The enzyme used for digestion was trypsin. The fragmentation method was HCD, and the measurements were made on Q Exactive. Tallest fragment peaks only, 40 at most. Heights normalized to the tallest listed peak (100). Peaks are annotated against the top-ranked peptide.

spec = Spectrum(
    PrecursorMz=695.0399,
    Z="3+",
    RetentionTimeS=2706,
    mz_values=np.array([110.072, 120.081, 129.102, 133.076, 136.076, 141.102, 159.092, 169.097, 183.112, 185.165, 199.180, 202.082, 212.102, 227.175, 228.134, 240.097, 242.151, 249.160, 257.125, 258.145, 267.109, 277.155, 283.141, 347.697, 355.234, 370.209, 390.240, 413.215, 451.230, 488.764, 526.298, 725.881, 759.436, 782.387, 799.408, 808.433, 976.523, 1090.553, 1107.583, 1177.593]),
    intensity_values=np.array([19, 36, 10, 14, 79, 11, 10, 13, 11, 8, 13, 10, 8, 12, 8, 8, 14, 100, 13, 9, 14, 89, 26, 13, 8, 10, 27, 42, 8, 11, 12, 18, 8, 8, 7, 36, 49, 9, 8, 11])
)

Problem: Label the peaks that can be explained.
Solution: y3 +HEK (413.215); y4 +I (526.298); y6++ +PA (347.697); y7 +N (808.433); y9 +PA (976.523); y9++ (488.764); y10 +N (1090.553); y11 +S (1177.593); b2 +YL (277.155); b3 +I (390.240); b6 +LQQ (759.436); b9 +FSN (1107.583); y1-H2O (129.102); y2-H2O (258.145); y14-NH3++ (782.387); a2 (249.160); internal PA-CO (141.102); internal PA (169.097); internal LI-CO (199.180); internal SN (202.082); internal NP (212.102); internal LI (227.175); internal LQ (242.151); internal QQ (257.125); internal HE (267.109); internal NPA (283.141); internal ILQ (355.234); internal LQQ (370.209); internal AIHE (451.230); H immonium (110.072); F immonium (120.081); Y immonium (136.076)

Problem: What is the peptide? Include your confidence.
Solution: YLILQQFSNPANPAIHEK (99%)